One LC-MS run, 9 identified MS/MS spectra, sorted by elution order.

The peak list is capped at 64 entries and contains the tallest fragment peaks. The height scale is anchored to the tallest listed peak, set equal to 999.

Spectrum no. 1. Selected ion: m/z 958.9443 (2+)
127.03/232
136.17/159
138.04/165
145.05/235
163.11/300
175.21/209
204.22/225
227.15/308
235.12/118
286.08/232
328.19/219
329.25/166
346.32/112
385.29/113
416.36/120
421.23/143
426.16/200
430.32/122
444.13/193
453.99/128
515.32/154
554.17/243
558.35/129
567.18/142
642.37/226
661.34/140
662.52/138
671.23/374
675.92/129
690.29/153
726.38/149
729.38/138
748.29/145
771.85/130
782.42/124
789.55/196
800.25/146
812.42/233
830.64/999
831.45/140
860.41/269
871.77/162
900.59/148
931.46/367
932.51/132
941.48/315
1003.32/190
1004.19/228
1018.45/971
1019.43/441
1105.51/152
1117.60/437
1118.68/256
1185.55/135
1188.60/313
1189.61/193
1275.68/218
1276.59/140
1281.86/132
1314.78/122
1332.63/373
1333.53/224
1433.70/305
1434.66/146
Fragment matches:
175.21,y1
430.32,y4
558.35,y5
567.18,b6-H2O
642.37,b7
661.34,y6
729.38,b8
800.25,b9
830.64,y17++
860.41,y8
931.46,y9
932.51,y9 isotope
1018.45,y10
1019.43,y10 isotope
1117.60,y11
1118.68,y11 isotope
1188.60,y12
1189.61,y12 isotope
1275.68,y13
1276.59,y13 isotope
1332.63,y14
1333.53,y14 isotope
1433.70,y15
1434.66,y15 isotope
Plausible peptides:
1) GAEPETGSAVSAAQCQGPTR [fairly confident, 90%]

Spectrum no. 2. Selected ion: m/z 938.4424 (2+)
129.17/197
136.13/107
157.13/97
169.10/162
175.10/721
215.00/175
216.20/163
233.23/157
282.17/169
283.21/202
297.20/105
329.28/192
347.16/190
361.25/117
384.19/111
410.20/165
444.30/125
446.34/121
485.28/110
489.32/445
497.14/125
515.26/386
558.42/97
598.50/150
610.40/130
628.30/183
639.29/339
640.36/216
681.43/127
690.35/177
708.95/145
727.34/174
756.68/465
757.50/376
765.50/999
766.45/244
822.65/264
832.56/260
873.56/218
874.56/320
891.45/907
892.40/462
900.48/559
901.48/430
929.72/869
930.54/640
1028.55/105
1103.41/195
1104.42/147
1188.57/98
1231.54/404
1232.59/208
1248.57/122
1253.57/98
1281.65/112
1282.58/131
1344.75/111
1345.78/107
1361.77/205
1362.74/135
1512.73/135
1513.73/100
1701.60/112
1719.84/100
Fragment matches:
136.13,immonium Y
157.13,y1-H2O
175.10,y1
215.00,b2-H2O
233.23,b2
329.28,b3-H2O
347.16,b3
444.30,b4
497.14,b5-H2O
515.26,b5
610.40,b6-H2O
628.30,b6
639.29,y4-H2O
681.43,y10++
727.34,y5-NH3
765.50,y12++
822.65,y13++
891.45,y6
892.40,y6 isotope
929.72,parent-H2O++
1103.41,y8-NH3
1104.42,y8-NH3 isotope
1231.54,y9-NH3
1232.59,y9-NH3 isotope
1248.57,y9
1344.75,y10-NH3
1345.78,y10-NH3 isotope
1361.77,y10
1362.74,y10 isotope
1512.73,y12-NH3
1513.73,y12-NH3 isotope
Plausible peptides:
1) MTNPAIQNDFSYYRR [confident, 99%]

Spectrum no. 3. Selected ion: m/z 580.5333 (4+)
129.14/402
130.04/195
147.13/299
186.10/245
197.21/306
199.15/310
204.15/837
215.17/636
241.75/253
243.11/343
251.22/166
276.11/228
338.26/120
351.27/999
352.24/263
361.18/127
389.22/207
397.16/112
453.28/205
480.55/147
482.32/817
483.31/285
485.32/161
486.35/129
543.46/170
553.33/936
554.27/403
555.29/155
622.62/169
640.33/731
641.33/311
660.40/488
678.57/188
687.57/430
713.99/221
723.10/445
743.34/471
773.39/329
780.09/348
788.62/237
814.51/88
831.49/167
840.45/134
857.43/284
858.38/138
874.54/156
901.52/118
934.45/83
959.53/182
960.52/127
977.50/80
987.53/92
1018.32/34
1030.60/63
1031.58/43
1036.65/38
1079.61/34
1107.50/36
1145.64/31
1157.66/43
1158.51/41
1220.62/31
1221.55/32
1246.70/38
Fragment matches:
129.14,y1-H2O
147.13,y1
186.10,y2-H2O
204.15,y2
215.17,a2
241.75,y4++
243.11,b2
338.26,b3-H2O
351.27,y3
352.24,y3 isotope
361.18,b6++
453.28,b4-H2O
482.32,y4
483.31,y4 isotope
553.33,y5
554.27,y5 isotope
640.33,y6
641.33,y6 isotope
687.57,b12-H2O++
723.10,b13-H2O++
743.34,y7
780.09,b14-H2O++
831.49,b7-H2O or b15-H2O++
840.45,b15++
857.43,y8
858.38,y8 isotope
959.53,b8-H2O
977.50,b8
1157.66,b10-H2O
Plausible peptides:
1) ELLDLHKQPTSEANCSAMFGK [fairly confident, 90%]

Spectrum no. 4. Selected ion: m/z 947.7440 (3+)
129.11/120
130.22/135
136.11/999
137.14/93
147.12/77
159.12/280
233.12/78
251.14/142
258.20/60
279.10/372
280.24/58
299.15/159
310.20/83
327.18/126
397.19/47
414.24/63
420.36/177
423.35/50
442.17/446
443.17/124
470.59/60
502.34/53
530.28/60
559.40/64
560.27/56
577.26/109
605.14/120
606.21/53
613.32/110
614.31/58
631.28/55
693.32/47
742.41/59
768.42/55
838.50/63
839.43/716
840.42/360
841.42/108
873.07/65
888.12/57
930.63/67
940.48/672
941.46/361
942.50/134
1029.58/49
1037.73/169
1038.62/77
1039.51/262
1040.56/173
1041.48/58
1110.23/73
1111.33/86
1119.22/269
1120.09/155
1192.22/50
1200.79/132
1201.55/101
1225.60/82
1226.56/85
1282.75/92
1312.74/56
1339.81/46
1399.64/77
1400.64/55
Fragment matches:
129.11,y1-H2O
136.11,immonium Y
147.12,y1
159.12,immonium W
251.14,a2
279.10,b2
310.20,y2
414.24,a3
420.36,y7++
423.35,y3
442.17,b3
443.17,b3 isotope
577.26,a4
605.14,b4
606.21,b4 isotope
613.32,y5
614.31,y5 isotope
742.41,y6
768.42,b5
839.43,y7
840.42,y7 isotope
940.48,y8
941.46,y8 isotope
1037.73,y18++
1039.51,y9
1040.56,y9 isotope
1119.22,y19++
1200.79,y20++
1225.60,y10
1312.74,y11
1399.64,y12
1400.64,y12 isotope
Plausible peptides:
1) YDYYYNTDSKESSWVTPESCLYK [fairly confident, 90%]

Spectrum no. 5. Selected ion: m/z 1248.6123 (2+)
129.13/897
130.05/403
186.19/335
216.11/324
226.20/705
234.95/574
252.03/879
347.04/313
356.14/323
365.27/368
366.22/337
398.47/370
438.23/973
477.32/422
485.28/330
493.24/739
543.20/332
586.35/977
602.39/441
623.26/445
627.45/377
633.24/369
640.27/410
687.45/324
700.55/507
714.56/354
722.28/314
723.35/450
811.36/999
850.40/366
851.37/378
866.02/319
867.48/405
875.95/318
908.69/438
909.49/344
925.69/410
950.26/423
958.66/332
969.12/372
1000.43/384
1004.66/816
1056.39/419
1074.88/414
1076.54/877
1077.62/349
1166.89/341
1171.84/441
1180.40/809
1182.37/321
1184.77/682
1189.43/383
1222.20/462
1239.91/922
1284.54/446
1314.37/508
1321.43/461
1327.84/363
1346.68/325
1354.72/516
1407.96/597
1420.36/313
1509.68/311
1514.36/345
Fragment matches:
129.13,y1-H2O
252.03,b2
365.27,b3
493.24,b4
640.27,b5
700.55,y6
958.66,y8
1076.54,b9
1077.62,b9 isotope
1180.40,y20++
1189.43,b10
1239.91,parent-H2O++
Plausible peptides:
1) HNIQFSSFDIFSDEEVRQGLK [fairly confident, 90%]

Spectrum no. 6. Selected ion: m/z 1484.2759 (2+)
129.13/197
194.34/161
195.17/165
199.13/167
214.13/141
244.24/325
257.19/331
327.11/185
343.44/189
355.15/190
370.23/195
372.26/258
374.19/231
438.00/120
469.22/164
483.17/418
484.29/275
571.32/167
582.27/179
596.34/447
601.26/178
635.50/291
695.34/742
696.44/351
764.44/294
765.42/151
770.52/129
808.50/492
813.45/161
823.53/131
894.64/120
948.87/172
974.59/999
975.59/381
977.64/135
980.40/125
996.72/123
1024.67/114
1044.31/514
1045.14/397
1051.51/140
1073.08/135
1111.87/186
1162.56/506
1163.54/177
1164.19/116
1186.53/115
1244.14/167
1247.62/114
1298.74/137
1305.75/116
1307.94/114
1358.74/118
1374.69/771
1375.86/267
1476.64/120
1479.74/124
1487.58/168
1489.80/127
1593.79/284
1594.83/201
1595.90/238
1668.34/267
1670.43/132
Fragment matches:
129.13,y1-H2O
199.13,a2
327.11,a3
355.15,b3
374.19,y3
483.17,b4
596.34,b5
695.34,b6
696.44,b6 isotope
764.44,y6
765.42,y6 isotope
808.50,b7
974.59,y8
975.59,y8 isotope
1162.56,y10
1163.54,y10 isotope
1186.53,y21++
1374.69,y12
1375.86,y12 isotope
1489.80,y13
1593.79,b14
1594.83,b14 isotope
Plausible peptides:
1) IIQQIVIQNDKGQDPDSTPLENFNIK [fairly confident, 90%]

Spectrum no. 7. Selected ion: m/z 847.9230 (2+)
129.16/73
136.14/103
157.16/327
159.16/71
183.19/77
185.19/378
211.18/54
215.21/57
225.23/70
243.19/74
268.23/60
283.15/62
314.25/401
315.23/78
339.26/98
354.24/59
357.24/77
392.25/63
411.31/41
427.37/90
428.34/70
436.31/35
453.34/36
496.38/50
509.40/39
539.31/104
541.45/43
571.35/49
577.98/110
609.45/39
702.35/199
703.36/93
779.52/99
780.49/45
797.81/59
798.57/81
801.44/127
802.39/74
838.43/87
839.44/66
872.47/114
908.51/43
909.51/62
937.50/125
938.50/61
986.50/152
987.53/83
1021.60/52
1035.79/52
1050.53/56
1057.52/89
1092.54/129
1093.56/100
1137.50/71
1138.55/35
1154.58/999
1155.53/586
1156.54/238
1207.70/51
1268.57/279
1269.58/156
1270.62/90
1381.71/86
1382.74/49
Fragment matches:
136.14,immonium Y
157.16,a2
185.19,b2
314.25,b3
392.25,y3
427.37,b4
539.31,y4
541.45,b5
577.98,y10++
702.35,y5
703.36,y5 isotope
801.44,y6
802.39,y6 isotope
872.47,y7
986.50,y8
987.53,y8 isotope
1057.52,y9
1137.50,y10-NH3
1154.58,y10
1155.53,y10 isotope
1268.57,y11
1269.58,y11 isotope
1381.71,y12
1382.74,y12 isotope
Plausible peptides:
1) AIELNPANAVYFCNR [fairly confident, 90%]

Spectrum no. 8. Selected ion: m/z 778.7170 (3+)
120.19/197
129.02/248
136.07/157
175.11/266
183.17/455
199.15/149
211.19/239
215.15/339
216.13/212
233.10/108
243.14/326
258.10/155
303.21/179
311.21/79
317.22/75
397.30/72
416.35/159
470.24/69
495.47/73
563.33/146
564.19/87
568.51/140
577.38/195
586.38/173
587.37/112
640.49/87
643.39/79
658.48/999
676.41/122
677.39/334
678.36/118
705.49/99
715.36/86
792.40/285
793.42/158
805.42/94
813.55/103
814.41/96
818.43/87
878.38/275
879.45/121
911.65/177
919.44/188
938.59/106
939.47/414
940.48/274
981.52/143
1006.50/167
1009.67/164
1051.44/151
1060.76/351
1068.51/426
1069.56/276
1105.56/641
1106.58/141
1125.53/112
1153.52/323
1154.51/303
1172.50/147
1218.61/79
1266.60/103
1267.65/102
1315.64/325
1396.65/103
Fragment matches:
120.19,immonium F
136.07,immonium Y
175.11,y1
199.15,b2-NH3
303.21,y2
317.22,b3
416.35,y3
495.47,b9-NH3++
563.33,y4
568.51,b10-H2O++
577.38,b10++
643.39,b6
677.39,y5
678.36,y5 isotope
792.40,y6
793.42,y6 isotope
939.47,y7
940.48,y7 isotope
1006.50,b9
1009.67,y16++
1068.51,y8
1069.56,y8 isotope
1153.52,b10
1266.60,b11
1267.65,b11 isotope
Plausible peptides:
1) TNTAVRPYCFIEFDNFIQR [fairly confident, 90%]

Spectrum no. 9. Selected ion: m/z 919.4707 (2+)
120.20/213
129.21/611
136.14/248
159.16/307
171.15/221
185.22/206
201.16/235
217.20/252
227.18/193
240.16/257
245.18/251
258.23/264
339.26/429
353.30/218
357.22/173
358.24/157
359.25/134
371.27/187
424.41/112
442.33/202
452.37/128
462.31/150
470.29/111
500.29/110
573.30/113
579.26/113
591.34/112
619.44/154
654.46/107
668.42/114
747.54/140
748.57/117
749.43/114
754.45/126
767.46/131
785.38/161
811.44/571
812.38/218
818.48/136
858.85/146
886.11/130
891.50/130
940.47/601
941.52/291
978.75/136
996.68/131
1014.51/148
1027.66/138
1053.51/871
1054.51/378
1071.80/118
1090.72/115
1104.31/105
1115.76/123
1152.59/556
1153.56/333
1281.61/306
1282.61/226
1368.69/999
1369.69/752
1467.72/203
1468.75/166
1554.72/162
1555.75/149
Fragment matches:
136.14,immonium Y
171.15,b2
353.30,b4-H2O
371.27,b4
442.33,a5
452.37,b5-H2O
462.31,y4
470.29,b5
573.30,y5-H2O
591.34,y5
668.42,b7-H2O
754.45,y6
767.46,b8-H2O
785.38,b8
811.44,y7
812.38,y7 isotope
940.47,y8
941.52,y8 isotope
1027.66,b10
1053.51,y9
1054.51,y9 isotope
1152.59,y10
1153.56,y10 isotope
1281.61,y11
1282.61,y11 isotope
1368.69,y12
1369.69,y12 isotope
1467.72,y13
1468.75,y13 isotope
1554.72,y14
1555.75,y14 isotope
Plausible peptides:
1) IGLSVSEVIEGYEIACR [fairly confident, 90%]

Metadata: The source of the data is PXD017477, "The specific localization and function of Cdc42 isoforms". Organism(s): Homo sapiens. Sample details: strain: HEK; material: cell lysate; extract: GFP-Trap immunoprecipitation, on-bead trypsin/LysC digest; time: 2 days after transfection. The digest was prepared with trypsin. Mass spectrometer Orbitrap Fusion, fragmentation HCD. MS2 resolution: low (0.5 m/z tolerance).